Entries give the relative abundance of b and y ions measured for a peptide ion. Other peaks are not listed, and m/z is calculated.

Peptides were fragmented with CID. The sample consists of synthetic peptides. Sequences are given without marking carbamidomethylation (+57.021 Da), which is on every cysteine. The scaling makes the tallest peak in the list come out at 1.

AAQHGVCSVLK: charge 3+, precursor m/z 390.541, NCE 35
130.602 = 0.020 y2²⁺
143.081 = 0.190 b2
147.113 = 0.040 y1
204.603 = 0.010 b4²⁺
260.197 = 0.080 y2
282.648 = 0.100 b6²⁺
303.668 = 0.130 y5²⁺
353.202 = 0.020 y6²⁺
359.265 = 0.040 y3
362.663 = 0.150 b7²⁺
381.713 = 0.030 y7²⁺
406.179 = 0.020 b8²⁺
408.199 = 0.030 b4
446.297 = 0.230 y4
450.242 = 0.120 y8²⁺
455.714 = 0.040 b9²⁺
465.220 = 0.020 b5
512.256 = 0.010 b10²⁺
514.271 = 0.770 y9²⁺
549.790 = 1.000 y10²⁺
564.289 = 0.070 b6
606.328 = 0.280 y5
762.418 = 0.050 y7
910.420 = 0.010 b9

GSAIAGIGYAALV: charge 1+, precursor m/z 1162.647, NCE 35
457.241 = 0.010 b6
570.325 = 0.040 b7
593.329 = 0.030 y6
627.346 = 0.020 b8
706.413 = 0.020 y7
763.435 = 0.060 y8
790.409 = 0.060 b9
834.472 = 0.050 y9
861.446 = 0.170 b10
932.484 = 0.550 b11
947.556 = 0.030 y10
1018.593 = 0.020 y11
1045.568 = 1.000 b12

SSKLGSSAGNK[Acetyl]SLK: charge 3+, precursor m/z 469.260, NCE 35
147.113 = 0.070 y1
175.071 = 0.040 b2
259.171 = 0.020 y4²⁺
260.197 = 0.070 y2
280.656 = 0.010 b6²⁺
303.166 = 0.050 b3
316.192 = 0.080 y5²⁺
324.172 = 0.050 b7²⁺
344.703 = 0.410 y6²⁺
347.229 = 0.200 y3
359.690 = 0.340 b8²⁺
380.222 = 0.420 y7²⁺
388.201 = 0.120 b9²⁺
416.250 = 0.050 b4
423.738 = 0.150 y8²⁺
445.222 = 0.100 b10²⁺
473.272 = 0.020 b5
517.334 = 0.180 y4
530.275 = 0.100 b11²⁺
552.306 = 0.030 y11²⁺
560.304 = 0.110 b6
573.791 = 0.070 b12²⁺
616.354 = 0.350 y12²⁺
630.333 = 0.280 b13²⁺
631.377 = 0.310 y5
647.336 = 0.190 b7
659.870 = 0.080 y13²⁺
688.399 = 1.000 y6
718.373 = 0.140 b8
759.436 = 0.100 y7
775.394 = 0.040 b9

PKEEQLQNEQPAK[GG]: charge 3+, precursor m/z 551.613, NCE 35
215.126 = 0.020 y3²⁺
226.155 = 0.080 b2
242.624 = 0.030 b4²⁺
261.156 = 0.460 y1
306.653 = 0.010 b5²⁺
332.193 = 0.090 y2
343.677 = 0.020 y5²⁺
355.198 = 0.050 b3
363.195 = 0.090 b6²⁺
400.698 = 0.070 y6²⁺
427.224 = 0.250 b7²⁺
429.246 = 1.000 y3
464.728 = 0.060 y7²⁺
484.240 = 0.130 b4
521.270 = 0.130 y8²⁺
557.304 = 0.060 y4
585.299 = 0.020 y9²⁺
612.299 = 0.760 b5
661.323 = 0.040 b11²⁺
686.347 = 0.090 y5
696.841 = 0.610 b12²⁺
714.342 = 0.020 y11²⁺
725.383 = 0.160 b6
800.390 = 0.300 y6
853.441 = 0.100 b7
928.448 = 0.040 y7
967.484 = 0.020 b8
1041.532 = 0.010 y8
1096.527 = 0.020 b9
1224.585 = 0.020 b10

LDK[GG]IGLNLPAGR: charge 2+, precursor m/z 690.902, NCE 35
232.140 = 0.030 y2
303.178 = 0.020 y3
400.230 = 0.920 y4
455.777 = 0.030 y9²⁺
471.256 = 0.300 b3
491.290 = 0.010 b8²⁺
513.314 = 0.230 y5
539.816 = 0.020 b9²⁺
575.335 = 0.030 b10²⁺
576.846 = 0.430 y10²⁺
584.340 = 0.530 b4
603.846 = 0.020 b11²⁺
627.357 = 0.420 y6
634.359 = 0.340 y11²⁺
641.362 = 0.080 b5
740.441 = 0.120 y7
754.446 = 0.210 b6
797.463 = 1.000 y8
868.489 = 0.130 b7
910.547 = 0.360 y9
981.573 = 0.440 b8
1078.625 = 0.020 b9
1149.663 = 0.030 b10
1206.684 = 0.030 b11